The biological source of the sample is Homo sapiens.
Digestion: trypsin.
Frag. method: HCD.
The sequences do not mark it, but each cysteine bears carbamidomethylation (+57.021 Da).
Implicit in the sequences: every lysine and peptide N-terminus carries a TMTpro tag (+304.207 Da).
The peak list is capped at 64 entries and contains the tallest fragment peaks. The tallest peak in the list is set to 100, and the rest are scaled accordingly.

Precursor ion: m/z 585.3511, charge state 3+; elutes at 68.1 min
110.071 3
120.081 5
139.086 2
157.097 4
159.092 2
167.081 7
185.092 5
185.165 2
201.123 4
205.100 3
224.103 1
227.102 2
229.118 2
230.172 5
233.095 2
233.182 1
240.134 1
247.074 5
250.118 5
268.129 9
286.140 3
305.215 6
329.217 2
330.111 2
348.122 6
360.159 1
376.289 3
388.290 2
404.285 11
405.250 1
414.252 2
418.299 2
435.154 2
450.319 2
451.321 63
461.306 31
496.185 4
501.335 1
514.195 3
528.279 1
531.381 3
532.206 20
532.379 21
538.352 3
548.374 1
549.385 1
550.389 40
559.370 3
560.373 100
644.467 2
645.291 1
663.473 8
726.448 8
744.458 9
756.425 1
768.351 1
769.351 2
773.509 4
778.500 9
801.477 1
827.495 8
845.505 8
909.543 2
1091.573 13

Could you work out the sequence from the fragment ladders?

Neutral precursor mass: 1753.031 Da, from m/z 585.3511 at charge 3+.

y series, C-terminal end first, starting from the mass of water plus a proton (19.018):
y1 451.321: +432.303 = K(+304.21)
y2 550.389: +99.068 = V
y3 663.473: +113.084 = L/I
y4 778.500: +115.027 = D
y5 909.543: +131.043 = M
From the final y ion to the whole peptide (MH+): 844.50 = a gap, left open

Reading the b ions from the N-terminus, with a proton (1.007) as the start:
b1 404.285: +403.278 = V with the terminal +304.21
b2 461.306: +57.021 = G
b3 560.373: +99.067 = V
b5 744.458: +184.085 = a gap that could be P + S
b6 845.505: +101.047 = T
b8 1091.573: +246.068 = a gap that could be D + M
Difference between MH+ less water and the last b ion: 644.46 = a gap, left open

These singly charged ions give only part of the sequence: VGV{184.085}TMDLVK. Mass does not tell L from I, so L stands for either.

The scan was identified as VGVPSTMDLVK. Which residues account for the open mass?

Gap 184.085 -> PS (184.085)
Its calculated mass is 1753.030 Da, and the precursor gives 1753.031.

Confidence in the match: 99%
Labelled peaks:
m/z 157.097: internal GV
m/z 167.081: internal PS-H2O
m/z 185.092: internal PS
m/z 201.123: internal DL-CO
m/z 205.100: internal TM-CO
m/z 229.118: internal DL
m/z 233.095: internal TM
m/z 247.074: internal MD
m/z 268.129: internal PST-H2O
m/z 286.140: internal PST
m/z 305.215: cleaved tag
m/z 330.111: internal TMD-H2O
m/z 348.122: internal TMD
m/z 360.159: internal MDL
m/z 376.289: a1
m/z 404.285: b1
m/z 435.154: internal STMD
m/z 451.321: y1
m/z 461.306: b2
m/z 532.206: internal PSTMD
m/z 532.379: a3
m/z 550.389: y2
m/z 560.373: b3
m/z 645.291: internal PSTMDL
m/z 663.473: y3
m/z 726.448: b5-H2O
m/z 744.458: b5
m/z 778.500: y4
m/z 827.495: b6-H2O
m/z 845.505: b6
m/z 909.543: y5
m/z 1091.573: b8